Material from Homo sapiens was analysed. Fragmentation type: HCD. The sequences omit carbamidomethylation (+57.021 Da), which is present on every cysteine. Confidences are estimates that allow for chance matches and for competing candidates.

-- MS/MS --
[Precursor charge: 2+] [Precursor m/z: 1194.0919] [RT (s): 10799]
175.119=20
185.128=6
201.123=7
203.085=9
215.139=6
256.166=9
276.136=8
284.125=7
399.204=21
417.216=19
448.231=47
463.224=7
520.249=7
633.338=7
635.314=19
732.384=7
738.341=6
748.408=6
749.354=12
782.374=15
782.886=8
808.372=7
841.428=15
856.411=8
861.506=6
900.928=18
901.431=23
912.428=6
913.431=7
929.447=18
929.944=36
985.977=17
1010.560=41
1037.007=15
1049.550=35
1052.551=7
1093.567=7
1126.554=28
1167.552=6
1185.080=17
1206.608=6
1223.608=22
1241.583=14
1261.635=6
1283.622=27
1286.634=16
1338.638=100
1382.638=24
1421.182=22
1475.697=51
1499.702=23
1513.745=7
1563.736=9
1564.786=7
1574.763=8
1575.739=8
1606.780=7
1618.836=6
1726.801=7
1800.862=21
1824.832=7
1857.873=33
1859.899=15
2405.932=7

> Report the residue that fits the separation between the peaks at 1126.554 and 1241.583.
A gap of 115.029 fits aspartate (D), residue mass 115.027.

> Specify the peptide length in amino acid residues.
21 residues.

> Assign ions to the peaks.
175.119 y1, 448.231 y3, 749.354 y6, 912.428 y7, 1126.554 y9, 1241.583 y10, 1338.638 y11, 1475.697 y12, 738.341 y12^2, 1574.763 y13, 1800.862 y15, 900.928 y15^2, 1857.873 y16, 929.447 y16^2, 985.977 y17^2, 203.085 b2, 417.216 b4, 1049.550 b10, 1261.635 b12, 399.204 b4-H2O, 1185.080 precursor-H2O^2, 215.139 int LT, 284.125 int GPE, 901.431 y15^2 iso1, 929.944 y16^2 iso1

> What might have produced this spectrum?
AMLTLGPEVHPDTIYSVDWSR
Match confidence: 0.99

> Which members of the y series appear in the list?
y1, y3, y6, y7, y9, y10, y11, y12, y13, y15, y16 and y17.

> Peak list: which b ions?
b2, b4, b10 and b12.